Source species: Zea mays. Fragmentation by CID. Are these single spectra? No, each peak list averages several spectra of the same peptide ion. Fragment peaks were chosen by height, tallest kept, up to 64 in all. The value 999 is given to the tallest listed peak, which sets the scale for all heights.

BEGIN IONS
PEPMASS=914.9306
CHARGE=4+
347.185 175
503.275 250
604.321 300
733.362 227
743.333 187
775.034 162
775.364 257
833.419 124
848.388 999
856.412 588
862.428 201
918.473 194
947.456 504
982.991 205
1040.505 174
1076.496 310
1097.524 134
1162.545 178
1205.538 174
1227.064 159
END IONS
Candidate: APDLSQMIPKPETSGLGLEDNEEEEVDETGVEAK
Reliability: 90%
Also possible: none found
Molecular formula: C153H246N38O63S
Explained intensity: 83%
Cleavages seen: 15 of 33
Annotated peaks:
| m/z | ion |
|---|---|
| 347.185 | y3 |
| 503.275 | y5 |
| 604.321 | y6 |
| 733.362 | y7 |
| 743.333 | b7 |
| 833.419 | b16(2+) |
| 848.388 | y8 |
| 856.412 | b8 |
| 918.473 | b18(2+) |
| 947.456 | y9 |
| 982.991 | b19(2+) |
| 1040.505 | b20(2+) |
| 1076.496 | y10 |
| 1097.524 | b21(2+) |
| 1205.538 | y11 |